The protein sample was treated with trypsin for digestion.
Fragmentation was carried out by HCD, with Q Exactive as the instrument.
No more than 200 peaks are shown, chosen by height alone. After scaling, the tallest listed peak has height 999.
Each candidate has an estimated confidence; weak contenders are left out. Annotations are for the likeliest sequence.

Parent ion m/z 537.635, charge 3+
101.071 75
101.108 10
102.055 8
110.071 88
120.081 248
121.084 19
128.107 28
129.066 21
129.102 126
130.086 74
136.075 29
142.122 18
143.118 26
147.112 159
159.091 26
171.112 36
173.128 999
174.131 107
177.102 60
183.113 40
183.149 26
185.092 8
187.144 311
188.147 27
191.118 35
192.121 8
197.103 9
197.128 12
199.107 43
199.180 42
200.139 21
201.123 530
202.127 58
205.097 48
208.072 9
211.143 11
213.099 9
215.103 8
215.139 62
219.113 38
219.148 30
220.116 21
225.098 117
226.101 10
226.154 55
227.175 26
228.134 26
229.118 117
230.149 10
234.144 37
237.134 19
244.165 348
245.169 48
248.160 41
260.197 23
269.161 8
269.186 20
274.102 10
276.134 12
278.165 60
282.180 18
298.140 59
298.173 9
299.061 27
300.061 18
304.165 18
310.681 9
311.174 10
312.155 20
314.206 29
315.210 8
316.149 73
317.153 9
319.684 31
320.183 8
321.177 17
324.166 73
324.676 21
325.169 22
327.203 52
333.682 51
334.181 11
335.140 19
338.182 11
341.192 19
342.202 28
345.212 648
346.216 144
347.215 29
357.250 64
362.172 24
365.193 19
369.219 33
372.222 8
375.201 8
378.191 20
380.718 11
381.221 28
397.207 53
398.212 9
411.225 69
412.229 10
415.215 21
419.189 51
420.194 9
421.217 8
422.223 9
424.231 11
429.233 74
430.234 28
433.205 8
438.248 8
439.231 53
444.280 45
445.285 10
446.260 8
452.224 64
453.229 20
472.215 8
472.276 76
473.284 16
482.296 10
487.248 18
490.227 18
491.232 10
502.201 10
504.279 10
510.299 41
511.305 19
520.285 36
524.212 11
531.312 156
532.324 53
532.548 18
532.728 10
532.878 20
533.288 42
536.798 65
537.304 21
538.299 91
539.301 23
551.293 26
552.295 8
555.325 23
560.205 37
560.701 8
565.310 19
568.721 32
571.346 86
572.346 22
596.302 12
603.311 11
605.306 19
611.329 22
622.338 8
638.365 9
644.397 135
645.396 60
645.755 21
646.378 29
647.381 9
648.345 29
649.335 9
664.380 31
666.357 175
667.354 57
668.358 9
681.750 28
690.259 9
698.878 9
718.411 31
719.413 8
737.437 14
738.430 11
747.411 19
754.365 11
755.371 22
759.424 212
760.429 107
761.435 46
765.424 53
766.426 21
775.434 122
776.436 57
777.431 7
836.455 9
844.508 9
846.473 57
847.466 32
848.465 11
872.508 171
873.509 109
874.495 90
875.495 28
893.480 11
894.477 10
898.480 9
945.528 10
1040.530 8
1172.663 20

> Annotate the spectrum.
147.112: y1 +K; 244.165: y2 +P; 357.250: y3 +L; 472.276: y4 +D; 571.346: y5 +V; 718.411: y6 +F; 775.434: y7 +G; 846.473: y8 +A; 1172.663: y11 +VQV; 698.878: y13++ +SH; 215.139: b2 +TL; 439.231: b4 +SH; 666.357: b6 +VQ; 333.682: b6++; 765.424: b7 +V; 836.455: b8 +A; 893.480: b9 +G; 129.102: y1-H2O; 130.086: y1-NH3; 226.154: y2-H2O; 197.128: b2-H2O; 421.217: b4-H2O; 520.285: b5-H2O; 648.345: b6-H2O; 649.335: b6-NH3; 324.676: b6-H2O++; 747.411: b7-H2O; 187.144: a2; 638.365: a6; 228.134: int. VAG; 276.134: int. AGF; 304.165: int. GFV; 324.166: int. SHV; 327.203: int. VQV; 338.182: int. LSH; 362.172: int. FVD; 365.193: int. HVQ; 375.201: int. VAGF; 419.189: int. GFVD; 452.224: int. SHVQ; 101.071: Imm-Q; 101.108: Imm-K; 110.071: Imm-H; 120.081: Imm-F; 121.084: Imm-F M+1; 188.147: a2 M+1; 245.169: y2 M+1; 325.169: int. SHV M+1; 334.181: b6++ M+1; 420.194: int. GFVD M+1; 453.229: int. SHVQ M+1; 473.284: y4 M+1; 572.346: y5 M+1; 667.354: b6 M+1; 668.358: b6 M+2; 719.413: y6 M+1; 766.426: b7 M+1; 776.436: y7 M+1; 894.477: b9 M+1

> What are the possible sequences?
TLSHVQVAGFVDLPK
Confidence: 99%

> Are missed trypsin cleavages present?
Missed sites: 0.

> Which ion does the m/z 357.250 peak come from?
m/z 357.250 corresponds to y3, i.e. the last 3 residues (LPK), charge 1+.

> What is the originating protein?
Cathepsin F (CtsF, Q9VN93), residues 494 to 508; it is shared, with other genes numbering 1.

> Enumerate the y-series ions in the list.
y1, y2, y3, y4, y5, y6, y7, y8, y11 and y13.